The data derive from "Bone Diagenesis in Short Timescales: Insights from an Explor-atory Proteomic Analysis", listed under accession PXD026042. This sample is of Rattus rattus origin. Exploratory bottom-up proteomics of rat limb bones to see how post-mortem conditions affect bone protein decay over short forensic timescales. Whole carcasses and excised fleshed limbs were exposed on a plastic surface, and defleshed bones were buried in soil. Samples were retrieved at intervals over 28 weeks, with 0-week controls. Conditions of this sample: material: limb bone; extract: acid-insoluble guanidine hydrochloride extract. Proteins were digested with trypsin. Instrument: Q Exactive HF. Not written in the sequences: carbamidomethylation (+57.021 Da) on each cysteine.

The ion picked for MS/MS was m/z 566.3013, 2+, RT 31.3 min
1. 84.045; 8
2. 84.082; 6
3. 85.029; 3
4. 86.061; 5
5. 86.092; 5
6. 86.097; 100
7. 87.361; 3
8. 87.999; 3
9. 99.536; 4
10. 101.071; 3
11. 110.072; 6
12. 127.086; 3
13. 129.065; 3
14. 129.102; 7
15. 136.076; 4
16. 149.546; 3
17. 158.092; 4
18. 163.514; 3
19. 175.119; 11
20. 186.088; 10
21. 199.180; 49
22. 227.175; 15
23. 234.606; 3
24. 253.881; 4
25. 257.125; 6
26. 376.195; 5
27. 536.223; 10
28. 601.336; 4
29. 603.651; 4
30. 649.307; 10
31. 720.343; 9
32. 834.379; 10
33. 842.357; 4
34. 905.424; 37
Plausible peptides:
1. LIANALCNSR	99%
Mods: only the fixed ones
Formula: C46H82N16O15S
Theoretical neutral mass: 1130.5866 Da
Precursor mass error: +1.3 ppm
Backbone bonds with an ion: 7 of 9
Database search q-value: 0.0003
Protein match: Factor VII-activating protease (Habp2, Q6L711)
Protein positions: 469-478
Observed mass: 1130.588 Da
Stretches of unproven order: N8-S9
Peak identities: 86.097 [immonium L/I], 158.092 [y1-17], 175.119 [y1], 186.088 [AN internal], 199.180 [a2], 227.175 [b2], 257.125 [ANA internal], 376.195 [y3], 536.223 [y4], 649.307 [y5], 720.343 [y6], 834.379 [y7], 905.424 [y8]